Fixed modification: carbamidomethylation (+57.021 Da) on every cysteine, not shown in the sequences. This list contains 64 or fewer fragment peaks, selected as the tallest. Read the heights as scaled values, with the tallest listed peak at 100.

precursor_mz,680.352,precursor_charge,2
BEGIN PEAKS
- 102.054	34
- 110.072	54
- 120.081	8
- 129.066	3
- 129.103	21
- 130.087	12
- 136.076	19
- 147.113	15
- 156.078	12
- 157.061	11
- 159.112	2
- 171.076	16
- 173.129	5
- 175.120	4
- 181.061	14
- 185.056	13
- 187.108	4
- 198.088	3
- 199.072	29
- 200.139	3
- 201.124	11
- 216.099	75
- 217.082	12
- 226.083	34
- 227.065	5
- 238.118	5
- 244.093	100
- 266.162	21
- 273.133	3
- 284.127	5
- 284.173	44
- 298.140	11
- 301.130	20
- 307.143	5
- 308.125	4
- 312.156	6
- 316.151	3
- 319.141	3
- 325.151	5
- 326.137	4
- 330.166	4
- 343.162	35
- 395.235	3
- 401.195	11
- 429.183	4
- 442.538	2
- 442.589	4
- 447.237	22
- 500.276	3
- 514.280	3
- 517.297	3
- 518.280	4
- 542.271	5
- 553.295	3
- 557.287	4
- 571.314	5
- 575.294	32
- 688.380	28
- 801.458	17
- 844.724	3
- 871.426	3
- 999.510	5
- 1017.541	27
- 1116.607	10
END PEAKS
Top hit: NEVSELLGAYHK
Estimated probability: 99%
Close rivals: none in contention
Molecular formula: C60H94N16O20; Explained intensity: 79%; Cleavages seen: 8 of 11; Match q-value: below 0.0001; Protein match: Methyl-accepting chemotaxis protein (FUT82_12410, A0AAE6IUZ8); Precursor neutral mass: 1358.689 Da; Order not fixed by the main ion series: N1-E2, S4-E5, G8-A9
Matched peaks:
BEGIN PEAKS
- 102.054	34 [immonium E]
- 110.072	54 [immonium H]
- 120.081	8 [?]
- 129.066	3 [int(GA)]
- 129.103	21 [y1-H2O]
- 130.087	12 [y1-NH3]
- 136.076	19 [immonium Y]
- 147.113	15 [y1]
- 156.078	12 [?]
- 157.061	11 [?]
- 159.112	2 [int(VS-CO)]
- 171.076	16 [?]
- 173.129	5 [?]
- 175.120	4 [?]
- 181.061	14 [?]
- 185.056	13 [?]
- 187.108	4 [int(VS)]
- 198.088	3 [?]
- 199.072	29 [int(SE-H2O)]
- 200.139	3 [?]
- 201.124	11 [?]
- 216.099	75 [a2]
- 217.082	12 [int(SE)]
- 226.083	34 [b2-H2O]
- 227.065	5 [b2-NH3]
- 238.118	5 [?]
- 244.093	100 [b2]
- 266.162	21 [y2-H2O]
- 273.133	3 [int(YH-CO)]
- 284.127	5 [?]
- 284.173	44 [y2]
- 298.140	11 [int(EVS-H2O)]
- 301.130	20 [int(YH)]
- 307.143	5 [?]
- 308.125	4 [?]
- 312.156	6 [int(SEL-H2O)]
- 316.151	3 [int(EVS)]
- 319.141	3 [?]
- 325.151	5 [b3-H2O]
- 326.137	4 [b3-NH3]
- 330.166	4 [int(SEL)]
- 343.162	35 [b3]
- 395.235	3 [?]
- 401.195	11 [?]
- 429.183	4 [?]
- 442.538	2 [?]
- 442.589	4 [?]
- 447.237	22 [y3]
- 500.276	3 [?]
- 514.280	3 [?]
- 517.297	3 [?]
- 518.280	4 [?]
- 542.271	5 [?]
- 553.295	3 [?]
- 557.287	4 [?]
- 571.314	5 [?]
- 575.294	32 [y5]
- 688.380	28 [y6]
- 801.458	17 [y7]
- 844.724	3 [?]
- 871.426	3 [?]
- 999.510	5 [?]
- 1017.541	27 [y9]
- 1116.607	10 [y10]
END PEAKS

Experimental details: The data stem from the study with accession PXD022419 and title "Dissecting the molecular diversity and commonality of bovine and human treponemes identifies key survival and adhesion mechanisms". Proteolysis: trypsin. Spectra from Q Exactive.